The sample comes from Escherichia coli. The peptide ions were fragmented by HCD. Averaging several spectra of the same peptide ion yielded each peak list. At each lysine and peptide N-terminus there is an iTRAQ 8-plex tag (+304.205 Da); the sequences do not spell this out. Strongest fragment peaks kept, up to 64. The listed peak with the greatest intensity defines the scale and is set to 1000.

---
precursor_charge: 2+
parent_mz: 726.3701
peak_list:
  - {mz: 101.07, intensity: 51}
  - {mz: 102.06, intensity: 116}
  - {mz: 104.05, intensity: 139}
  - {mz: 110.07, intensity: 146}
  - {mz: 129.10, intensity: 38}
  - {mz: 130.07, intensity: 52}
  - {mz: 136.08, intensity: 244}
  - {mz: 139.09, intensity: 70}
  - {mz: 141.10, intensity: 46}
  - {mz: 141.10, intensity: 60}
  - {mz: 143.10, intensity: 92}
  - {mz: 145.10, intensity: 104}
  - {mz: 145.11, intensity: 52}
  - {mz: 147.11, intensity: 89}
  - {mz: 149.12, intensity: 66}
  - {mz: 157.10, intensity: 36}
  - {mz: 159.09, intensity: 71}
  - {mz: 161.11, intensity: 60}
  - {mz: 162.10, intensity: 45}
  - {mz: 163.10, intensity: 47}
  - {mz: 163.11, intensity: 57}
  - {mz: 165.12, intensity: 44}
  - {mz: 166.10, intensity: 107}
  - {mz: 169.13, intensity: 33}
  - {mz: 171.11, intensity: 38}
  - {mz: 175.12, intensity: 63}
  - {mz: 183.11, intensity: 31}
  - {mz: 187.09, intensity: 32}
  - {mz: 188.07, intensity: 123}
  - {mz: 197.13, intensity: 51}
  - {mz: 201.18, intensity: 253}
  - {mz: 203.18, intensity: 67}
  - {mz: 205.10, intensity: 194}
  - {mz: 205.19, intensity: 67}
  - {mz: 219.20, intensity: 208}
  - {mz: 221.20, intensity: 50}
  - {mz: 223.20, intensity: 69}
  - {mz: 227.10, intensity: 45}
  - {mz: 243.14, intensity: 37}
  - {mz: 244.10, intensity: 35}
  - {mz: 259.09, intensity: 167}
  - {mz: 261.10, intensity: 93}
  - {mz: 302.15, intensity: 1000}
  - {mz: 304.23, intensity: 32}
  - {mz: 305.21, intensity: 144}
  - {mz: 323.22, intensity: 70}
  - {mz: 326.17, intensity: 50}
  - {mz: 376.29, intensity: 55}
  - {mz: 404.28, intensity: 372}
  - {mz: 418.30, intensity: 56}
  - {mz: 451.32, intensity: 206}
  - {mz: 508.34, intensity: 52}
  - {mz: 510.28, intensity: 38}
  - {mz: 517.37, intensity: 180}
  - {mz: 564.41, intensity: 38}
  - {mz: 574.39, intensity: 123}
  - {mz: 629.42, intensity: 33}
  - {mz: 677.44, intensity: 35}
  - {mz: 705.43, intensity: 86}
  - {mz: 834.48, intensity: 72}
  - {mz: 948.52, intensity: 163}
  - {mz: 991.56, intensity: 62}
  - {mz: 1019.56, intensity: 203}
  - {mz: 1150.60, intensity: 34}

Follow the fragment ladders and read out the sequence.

Precursor m/z 726.3701, charge 2+, neutral mass 1450.726 Da.

b ladder from the N-terminus, baseline proton = 1.007:
b1 404.28: +403.27 = V with the terminal +304.21
b2 517.37: +113.09 = L/I
b3 574.39: +57.02 = G
b4 705.43: +131.04 = M
b5 834.48: +129.05 = E
b6 948.52: +114.04 = N
b7 1019.56: +71.04 = A
b8 1150.60: +131.04 = M
MH+ less water exceeds the last b ion by 283.12, corresponding to a gap that fits P + W (order open)

Result: VLGMENAM[283.12 Da], incomplete where a mass is shown. L is written for L/I.

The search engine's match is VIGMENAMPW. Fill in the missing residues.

PW accounts for the 283.12 gap (calc. 283.132).
Total: 1450.726 Da calculated, 1450.726 Da from the precursor.

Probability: 99%
Peak annotations:
- E immonium, 102.06
- M immonium, 104.05
- W immonium, 159.09
- internal-IG, 171.11
- y(1)-H2O, 187.09
- y(1), 205.10
- internal-EN, 244.10
- y(2), 302.15
- whole tag, 305.21
- a(1), 376.29
- b(1), 404.28
- b(2), 517.37
- b(3), 574.39
- a(4), 677.44
- b(4), 705.43
- b(5), 834.48
- b(6), 948.52
- a(7), 991.56
- b(7), 1019.56
- b(8), 1150.60